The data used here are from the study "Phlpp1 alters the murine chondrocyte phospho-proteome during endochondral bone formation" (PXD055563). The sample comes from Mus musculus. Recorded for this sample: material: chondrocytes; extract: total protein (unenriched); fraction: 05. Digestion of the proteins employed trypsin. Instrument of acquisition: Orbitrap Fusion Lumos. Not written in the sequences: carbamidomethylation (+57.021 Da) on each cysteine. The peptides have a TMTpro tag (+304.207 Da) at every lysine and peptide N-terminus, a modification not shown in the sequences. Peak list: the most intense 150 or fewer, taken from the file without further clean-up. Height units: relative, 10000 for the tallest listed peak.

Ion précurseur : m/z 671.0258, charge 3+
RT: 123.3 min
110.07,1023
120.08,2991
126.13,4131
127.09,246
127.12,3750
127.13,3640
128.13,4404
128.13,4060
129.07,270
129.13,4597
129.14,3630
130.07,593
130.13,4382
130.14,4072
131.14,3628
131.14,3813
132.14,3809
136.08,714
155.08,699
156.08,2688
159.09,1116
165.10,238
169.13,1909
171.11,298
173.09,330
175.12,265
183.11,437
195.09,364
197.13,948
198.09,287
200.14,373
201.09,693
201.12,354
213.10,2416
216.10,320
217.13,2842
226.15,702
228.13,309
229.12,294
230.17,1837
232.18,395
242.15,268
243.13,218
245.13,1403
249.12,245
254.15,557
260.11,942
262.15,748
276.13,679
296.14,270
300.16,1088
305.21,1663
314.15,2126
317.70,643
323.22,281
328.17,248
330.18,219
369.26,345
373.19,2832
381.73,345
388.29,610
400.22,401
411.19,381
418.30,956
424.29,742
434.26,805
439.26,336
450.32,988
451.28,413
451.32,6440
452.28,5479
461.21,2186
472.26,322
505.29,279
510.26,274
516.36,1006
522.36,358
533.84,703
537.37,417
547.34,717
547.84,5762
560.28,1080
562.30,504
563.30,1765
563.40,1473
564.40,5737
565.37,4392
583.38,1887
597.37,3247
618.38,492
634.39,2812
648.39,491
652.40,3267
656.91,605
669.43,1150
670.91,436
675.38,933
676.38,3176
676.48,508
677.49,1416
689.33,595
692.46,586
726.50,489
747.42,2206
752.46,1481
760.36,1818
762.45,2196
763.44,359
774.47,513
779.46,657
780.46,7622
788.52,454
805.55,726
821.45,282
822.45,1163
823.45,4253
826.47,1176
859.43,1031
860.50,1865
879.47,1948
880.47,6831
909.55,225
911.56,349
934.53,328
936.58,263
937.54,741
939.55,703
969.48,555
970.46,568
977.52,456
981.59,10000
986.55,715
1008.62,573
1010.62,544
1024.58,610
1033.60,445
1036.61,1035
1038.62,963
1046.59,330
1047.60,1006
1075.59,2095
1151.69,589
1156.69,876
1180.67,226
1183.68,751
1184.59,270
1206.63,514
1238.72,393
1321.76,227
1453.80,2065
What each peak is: 156.08 y1 +H, 213.10 y2 +G, 314.15 y3 +T, 461.21 y4 +F, 560.28 y5 +V, 689.33 y6 +E, 760.36 y7 +A, 859.43 y8 +V, 452.28 b1 +F, 565.37 b2 +L, 652.40 b3 +S, 780.46 b4 +Q, 1024.58 b6 +PF, 195.09 y2-H2O, 296.14 y3-H2O, 969.48 y9-H2O, 970.46 y9-NH3, 634.39 b3-H2O, 762.45 b4-H2O, 424.29 a1, 537.37 a2, 752.46 a4, 300.16 int VAE, 373.19 int QPF, 472.26 int PFQV, 110.07 H immonium, 120.08 F immonium, 305.21 intact tag, 126.13 tag reporter, 127.12 tag reporter, 127.13 tag reporter, 128.13 tag reporter, 128.13 tag reporter, 129.13 tag reporter, 129.14 tag reporter, 130.13 tag reporter, 130.14 tag reporter, 131.14 tag reporter, 131.14 tag reporter, 132.14 tag reporter
Rank 1: FLSQPFQVAEVFTGH [confident, 99%]
Molecular formula: C89[13C]7H140N20[15N]2O25 | Mass error: +1.0 ppm | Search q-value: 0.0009 | Protein: ATP synthase F(1) complex catalytic subunit beta, mitochondrial (Atp5f1b, P56480) | Protein positions: 463-477 | Specificity: one end was not made by the enzyme | Order not fixed by the main ion series: P5-F6